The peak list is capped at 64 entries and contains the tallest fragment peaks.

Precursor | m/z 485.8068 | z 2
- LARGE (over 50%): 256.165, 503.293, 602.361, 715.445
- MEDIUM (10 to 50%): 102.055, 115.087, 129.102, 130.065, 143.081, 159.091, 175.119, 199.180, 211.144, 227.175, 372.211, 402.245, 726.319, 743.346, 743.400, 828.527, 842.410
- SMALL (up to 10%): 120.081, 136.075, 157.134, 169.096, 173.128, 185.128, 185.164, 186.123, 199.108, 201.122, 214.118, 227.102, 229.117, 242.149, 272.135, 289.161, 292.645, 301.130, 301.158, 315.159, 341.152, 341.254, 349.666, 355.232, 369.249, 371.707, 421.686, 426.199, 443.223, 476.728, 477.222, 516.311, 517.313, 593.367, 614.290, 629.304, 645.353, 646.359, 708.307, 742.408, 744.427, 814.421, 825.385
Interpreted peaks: 115.087 = a2, 143.081 = b2, 157.134 = int(AL-CO), 173.128 = int(VT-CO), 175.119 = y1, 185.128 = int(AL), 199.180 = int(LL-CO), 201.122 = int(VT), 227.175 = int(LL), 256.165 = b3, 272.135 = y2-NH3, 289.161 = y2, 341.254 = a4, 369.249 = b4, 402.245 = y3, 503.293 = y4, 602.361 = y5, 715.445 = y6, 828.527 = y7
Matches:
  AALLVTLNR [0.99]
Modifications: none
Error: +2.0 ppm
Share of listed intensity explained: 56%
Backbone bonds with an ion: 7 of 8
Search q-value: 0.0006
Neutral mass: 969.599 Da
Residues whose order the peaks leave open: none

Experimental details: Species: Marchantia polymorpha. The digesting enzyme was trypsin. Acquisition details: instrument Q Exactive Plus, fragmentation HCD.